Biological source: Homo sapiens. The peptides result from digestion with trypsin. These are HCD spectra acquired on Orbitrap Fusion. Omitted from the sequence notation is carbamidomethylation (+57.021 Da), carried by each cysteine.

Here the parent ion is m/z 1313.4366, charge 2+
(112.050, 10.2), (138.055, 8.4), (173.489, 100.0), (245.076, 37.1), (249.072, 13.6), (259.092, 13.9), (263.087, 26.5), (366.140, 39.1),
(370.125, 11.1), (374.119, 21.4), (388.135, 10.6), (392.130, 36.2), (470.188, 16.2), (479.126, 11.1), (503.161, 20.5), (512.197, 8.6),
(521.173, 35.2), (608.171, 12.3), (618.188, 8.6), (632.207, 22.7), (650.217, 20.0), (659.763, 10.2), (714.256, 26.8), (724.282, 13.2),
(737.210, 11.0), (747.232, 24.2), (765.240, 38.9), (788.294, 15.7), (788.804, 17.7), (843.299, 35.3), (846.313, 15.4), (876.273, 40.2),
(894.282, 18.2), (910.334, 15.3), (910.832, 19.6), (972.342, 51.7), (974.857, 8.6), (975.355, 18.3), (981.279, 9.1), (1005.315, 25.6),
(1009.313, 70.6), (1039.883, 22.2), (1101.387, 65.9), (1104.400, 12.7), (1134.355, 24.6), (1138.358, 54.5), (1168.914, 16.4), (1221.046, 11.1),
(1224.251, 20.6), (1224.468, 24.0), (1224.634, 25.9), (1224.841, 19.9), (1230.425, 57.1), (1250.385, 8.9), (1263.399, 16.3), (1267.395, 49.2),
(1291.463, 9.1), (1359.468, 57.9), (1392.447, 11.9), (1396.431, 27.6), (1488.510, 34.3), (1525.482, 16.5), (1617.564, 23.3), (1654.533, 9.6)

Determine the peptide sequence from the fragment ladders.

The precursor, m/z 1313.4366 with charge state 2+, has neutral mass 2624.859 Da.

The y ions, taken from the C-terminus, build up from water plus a proton (19.018):
y2 263.087: +244.069 = maybe D + E, or M(+15.99) + P; order not shown
y3 392.130: +129.043 = E
y4 521.173: +129.043 = E
y5 650.217: +129.044 = E
y6 765.240: +115.023 = D
y7 894.282: +129.042 = E
y8 1009.313: +115.031 = D
y9 1138.358: +129.045 = E
y10 1267.395: +129.037 = E
y11 1396.431: +129.036 = E
y12 1525.482: +129.051 = E
y13 1654.533: +129.051 = E
Taking the last y ion from MH+ leaves 971.33 = a stretch that the mass alone does not identify

b ions in order from the N-terminus, measured from a proton (1.007):
b? 470.188: +469.181 = a stretch that the mass alone does not identify
b? 714.256: +244.068 = maybe D + E; order not shown
b? 843.299: +129.043 = E
b? 972.342: +129.043 = E
b? 1101.387: +129.045 = E
b? 1230.425: +129.038 = E
b? 1359.468: +129.043 = E
b? 1488.510: +129.042 = E
b? 1617.564: +129.054 = E

Putting the steps together: <gap 469.181><gap 244.068>EEEEEEEDEDEEE<gap 244.069>. This is not a full sequence.

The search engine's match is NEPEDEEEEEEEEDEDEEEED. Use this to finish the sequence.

469.181: NEPE, 469.181 by calculation
244.068: DE, 244.070 by calculation
244.069: ED, 244.070 by calculation
Total: 2624.853 Da calculated, 2624.859 Da from the precursor.

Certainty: 0.99
Peak labels:
245.076,y2-H2O
259.092,int. EE
263.087,y2
370.125,int. EEE-H2O
374.119,y3-H2O
388.135,int. EEE
392.130,y3
470.188,b4
503.161,y4-H2O
521.173,y4
632.207,y5-H2O
650.217,y5
714.256,b6
747.232,y6-H2O
765.240,y6
843.299,b7
876.273,y7-H2O
894.282,y7
972.342,b8
1009.313,y8
1101.387,b9
1138.358,y9
1230.425,b10
1267.395,y10
1359.468,b11
1396.431,y11
1488.510,b12
1525.482,y12
1617.564,b13
1654.533,y13